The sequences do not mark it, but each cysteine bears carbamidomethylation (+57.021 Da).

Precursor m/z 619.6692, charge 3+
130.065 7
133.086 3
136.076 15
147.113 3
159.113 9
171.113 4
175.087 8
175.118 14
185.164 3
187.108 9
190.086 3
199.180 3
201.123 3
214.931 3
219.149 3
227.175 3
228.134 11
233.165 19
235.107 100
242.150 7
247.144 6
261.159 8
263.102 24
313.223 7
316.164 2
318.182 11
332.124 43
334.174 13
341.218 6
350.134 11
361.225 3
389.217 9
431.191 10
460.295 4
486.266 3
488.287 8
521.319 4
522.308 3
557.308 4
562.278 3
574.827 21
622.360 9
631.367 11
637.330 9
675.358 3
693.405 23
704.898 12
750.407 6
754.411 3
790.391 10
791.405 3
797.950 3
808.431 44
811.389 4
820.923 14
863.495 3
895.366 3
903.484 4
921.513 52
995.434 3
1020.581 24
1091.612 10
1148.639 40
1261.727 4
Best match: DFSVFLGAVIDATAFKR (confidence 99%)
PTMs: none
Molecular formula: C87H133N21O24
Monoisotopic mass: 1855.9832 Da
Bonds covered: 13 of 16
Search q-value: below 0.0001
Organism: Nasonia vitripennis
Ions assigned: 175.118 y1, 521.319 y4, 261.159 y4++, 622.360 y5, 693.405 y6, 808.431 y7, 921.513 y8, 1020.581 y9, 1091.612 y10, 1148.639 y11, 574.827 y11++, 1261.727 y12, 631.367 y12++, 704.898 y13++, 797.950 y15++, 263.102 b2, 350.134 b3, 791.405 y7-NH3, 332.124 b3-H2O, 431.191 b4-H2O, 235.107 a2, 159.113 SV-CO internal, 171.113 LG internal, 187.108 SV internal, 219.149 VF-CO internal, 228.134 GAV internal, 242.150 LGA internal, 247.144 VF internal, 316.164 FSV-H2O internal, 318.182 FLG internal, 334.174 FSV internal, 341.218 LGAV internal, 389.217 FLGA internal

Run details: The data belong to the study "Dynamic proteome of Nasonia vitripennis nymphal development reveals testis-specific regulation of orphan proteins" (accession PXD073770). Material from Nasonia vitripennis was analysed. Digestion of the proteins employed trypsin. Measurements were performed with Q Exactive HF as the instrument.